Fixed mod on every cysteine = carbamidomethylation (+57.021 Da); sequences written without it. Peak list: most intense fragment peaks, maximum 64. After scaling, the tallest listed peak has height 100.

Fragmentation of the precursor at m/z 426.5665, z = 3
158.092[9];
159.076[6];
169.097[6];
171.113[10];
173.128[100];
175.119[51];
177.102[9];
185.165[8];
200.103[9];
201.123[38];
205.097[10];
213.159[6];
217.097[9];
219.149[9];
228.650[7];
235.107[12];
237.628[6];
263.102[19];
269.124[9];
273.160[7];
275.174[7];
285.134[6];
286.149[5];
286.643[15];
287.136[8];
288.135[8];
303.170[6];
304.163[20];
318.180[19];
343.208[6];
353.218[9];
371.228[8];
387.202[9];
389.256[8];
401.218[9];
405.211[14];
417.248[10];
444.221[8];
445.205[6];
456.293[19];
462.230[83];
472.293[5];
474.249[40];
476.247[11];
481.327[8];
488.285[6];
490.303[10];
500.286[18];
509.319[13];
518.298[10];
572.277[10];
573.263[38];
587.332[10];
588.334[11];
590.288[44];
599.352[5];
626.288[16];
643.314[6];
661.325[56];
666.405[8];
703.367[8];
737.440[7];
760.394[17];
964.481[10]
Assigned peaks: y1 = 175.119; y2 = 304.163; y3 = 405.211; y4 = 462.230; y5 = 590.288; y6 = 661.325; y7 = 760.394; y9 = 964.481; b2 = 201.123; b4 = 371.228; b5 = 518.298; y1-NH3 = 158.092; y2-H2O = 286.149; y2-NH3 = 287.136; y3-H2O = 387.202; y4-H2O = 444.221; y4-NH3 = 445.205; y5-H2O = 572.277; y5-NH3 = 573.263; y5-H2O++ = 286.643; y6-H2O = 643.314; b4-H2O = 353.218; b5-H2O = 500.286; b6-H2O = 599.352; a2 = 173.128; a5 = 490.303; internal GT = 159.076; internal LG = 171.113; internal GF-CO = 177.102; internal VL-CO = 185.165; internal AQ = 200.103; internal GF = 205.097; internal VL = 213.159; internal LGF = 318.180; internal VLGF = 417.248
Top hit: TVLGFVAQGTER
Confidence: confident
Modifications: none | Chemical formula: C56H92N16O18 | Mass error: +0.1 ppm | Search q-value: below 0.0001 | Residues the ladder does not order: T1-V2

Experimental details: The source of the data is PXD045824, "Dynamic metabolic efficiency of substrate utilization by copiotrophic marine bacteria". Organisms in this study: Alteromonas macleodii and Ruegeria pomeroyi DSS-3. The sample: strain: DSS-3; material: cells; medium: acetate. Protein cleavage by trypsin. The mass spectrometer used for acquisition was Orbitrap Fusion.